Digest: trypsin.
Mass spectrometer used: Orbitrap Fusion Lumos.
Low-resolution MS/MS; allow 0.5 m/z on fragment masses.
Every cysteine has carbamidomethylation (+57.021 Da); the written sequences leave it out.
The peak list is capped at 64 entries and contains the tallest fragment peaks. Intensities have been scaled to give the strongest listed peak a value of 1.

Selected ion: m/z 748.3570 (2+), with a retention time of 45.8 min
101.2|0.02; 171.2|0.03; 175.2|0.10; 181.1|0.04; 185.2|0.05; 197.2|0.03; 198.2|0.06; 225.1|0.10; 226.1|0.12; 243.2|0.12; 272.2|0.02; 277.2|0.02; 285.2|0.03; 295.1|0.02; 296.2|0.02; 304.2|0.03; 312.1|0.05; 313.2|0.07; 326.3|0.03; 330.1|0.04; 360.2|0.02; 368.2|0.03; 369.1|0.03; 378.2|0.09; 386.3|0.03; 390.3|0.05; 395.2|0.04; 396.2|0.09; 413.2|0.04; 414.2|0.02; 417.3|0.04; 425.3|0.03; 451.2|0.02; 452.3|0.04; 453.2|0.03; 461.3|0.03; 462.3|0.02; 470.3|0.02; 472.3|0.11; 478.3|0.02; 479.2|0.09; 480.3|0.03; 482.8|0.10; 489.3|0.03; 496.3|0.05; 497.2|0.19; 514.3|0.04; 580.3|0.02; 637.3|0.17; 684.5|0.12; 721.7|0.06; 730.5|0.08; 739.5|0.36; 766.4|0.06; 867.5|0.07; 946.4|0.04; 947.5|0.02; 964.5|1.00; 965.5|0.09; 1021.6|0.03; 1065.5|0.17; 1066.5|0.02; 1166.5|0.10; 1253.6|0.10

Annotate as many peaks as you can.
175.2 y1 +R
304.2 y2 +E
417.3 y3 +I
580.3 y4 +Y
637.3 y5 +G
766.4 y6 +E
867.5 y7 +T
964.5 y8 +P
482.8 y8(2+)
1065.5 y9 +T
1166.5 y10 +T
1253.6 y11 +S
684.5 y12(2+) +N
243.2 b2 +QN
330.1 b3 +S
730.5 b7
946.4 y8-18
225.1 b2-18
226.1 b2-17
312.1 b3-18
313.2 b3-17
413.2 b4-18
514.3 b5-18
101.2 a1
739.5 precursor-18(2+)
965.5 y8+i
1066.5 y9+i

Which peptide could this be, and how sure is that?
QNSTTPTEGYIER
Assignment confidence: very high, 99%
Not ruled out: nothing close

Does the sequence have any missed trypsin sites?
Missed sites: 0.

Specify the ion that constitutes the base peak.
m/z 964.5 represents y8, namely the last 8 residues (PTEGYIER), charge 1+.